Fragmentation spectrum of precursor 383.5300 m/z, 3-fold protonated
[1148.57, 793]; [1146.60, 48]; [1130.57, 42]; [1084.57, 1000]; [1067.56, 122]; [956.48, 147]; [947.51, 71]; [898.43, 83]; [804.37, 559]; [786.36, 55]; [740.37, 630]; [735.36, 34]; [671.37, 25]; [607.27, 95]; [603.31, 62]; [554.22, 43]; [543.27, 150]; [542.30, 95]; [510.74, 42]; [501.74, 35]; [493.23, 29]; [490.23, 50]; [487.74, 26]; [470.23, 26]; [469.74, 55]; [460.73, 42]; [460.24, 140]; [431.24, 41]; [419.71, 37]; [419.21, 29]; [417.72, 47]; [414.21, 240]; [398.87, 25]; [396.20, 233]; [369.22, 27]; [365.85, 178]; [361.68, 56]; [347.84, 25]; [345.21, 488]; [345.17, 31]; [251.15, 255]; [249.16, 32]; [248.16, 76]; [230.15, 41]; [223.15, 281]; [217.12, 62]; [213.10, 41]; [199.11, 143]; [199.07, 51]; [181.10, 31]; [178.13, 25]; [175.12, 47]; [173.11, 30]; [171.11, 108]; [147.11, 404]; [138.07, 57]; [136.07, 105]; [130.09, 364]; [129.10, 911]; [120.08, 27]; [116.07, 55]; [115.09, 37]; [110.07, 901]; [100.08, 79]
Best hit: HLYKM(ox)DPTK
Reliability: very strong
PTMs: oxidation on M5; Elemental formula: C51H81N13O15S; Theoretical neutral mass: 1147.5696 Da; Error: -1.2 ppm; Intensity explained: 74%; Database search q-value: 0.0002; Organism: Homo sapiens; Measured neutral mass: 1147.568 Da
Peaks accounted for:
110.07 imm H
116.07 y2-NH3 2+
129.10 y1-H2O
130.09 y1-NH3
136.07 imm Y
147.11 y1
171.11 int(PT-CO)
173.11 y3 2+
181.10 int(PT-H2O)
199.11 int(PT)
223.15 a2
230.15 y2-H2O
248.16 y2
251.15 b2
345.17 b5 2+
345.21 y3
396.20 b3-H2O
414.21 b3
460.24 y4
501.74 b8 2+
542.30 b4
543.27 y5-CH4SO
554.22 int(YKM(ox)D)
607.27 y5
671.37 y6-CH4SO
735.36 y6
740.37 b6-CH4SO
786.36 b6-H2O
804.37 b6
898.43 y7
947.51 y8-CH4SO
1148.57 p

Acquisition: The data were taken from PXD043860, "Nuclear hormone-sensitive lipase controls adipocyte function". The biological source of the sample is Homo sapiens. The peptides result from digestion with trypsin. Spectra were acquired on Q Exactive. Fragment peaks have been charge-reduced to 1+ wherever their charge could be determined.